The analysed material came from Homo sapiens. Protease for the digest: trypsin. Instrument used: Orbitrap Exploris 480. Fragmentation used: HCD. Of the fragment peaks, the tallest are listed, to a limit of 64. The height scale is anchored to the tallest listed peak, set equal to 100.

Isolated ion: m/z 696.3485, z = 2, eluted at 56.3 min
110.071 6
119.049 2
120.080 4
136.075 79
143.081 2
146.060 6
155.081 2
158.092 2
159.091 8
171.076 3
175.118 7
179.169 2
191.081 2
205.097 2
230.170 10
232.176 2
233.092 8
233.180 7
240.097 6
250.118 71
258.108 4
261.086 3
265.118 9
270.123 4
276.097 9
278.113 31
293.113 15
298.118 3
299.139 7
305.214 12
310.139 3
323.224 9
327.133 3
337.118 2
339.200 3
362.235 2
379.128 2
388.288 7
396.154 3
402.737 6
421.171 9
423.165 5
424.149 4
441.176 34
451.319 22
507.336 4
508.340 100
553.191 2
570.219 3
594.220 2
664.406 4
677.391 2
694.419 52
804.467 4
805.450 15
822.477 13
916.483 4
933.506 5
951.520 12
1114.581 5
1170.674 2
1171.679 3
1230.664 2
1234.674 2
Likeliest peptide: NYYEQWGK[+304.2071]
Confidence: almost certain, 99%
Alternatives: none in contention
Theoretical neutral mass: 1390.6842 Da; Precursor error: -1.3 ppm; Explained intensity: 79%; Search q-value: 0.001; Stretches of unproven order: N1-Y2
Ion assignments: y2 = 508.340; imm Y = 136.075; a2 = 250.118; y3 = 694.419; b3 = 441.176; b2 = 278.113; y1 = 451.319; y4-NH3 = 805.450; internal YE = 293.113; y4 = 822.477; y5 = 951.520; tag ion = 305.214; internal YE-CO = 265.118; internal YEQ = 421.171; imm W = 159.091; internal YY-CO = 299.139; internal EQ-H2O = 240.097; b3-H2O = 423.165; y6 = 1114.581; y5-H2O = 933.506; b3-NH3 = 424.149; y4-H2O = 804.467; internal EQ = 258.108; b2-NH3 = 261.086; b4 = 570.219; internal YY = 327.133; y3-NH3 = 677.391; b4-NH3 = 553.191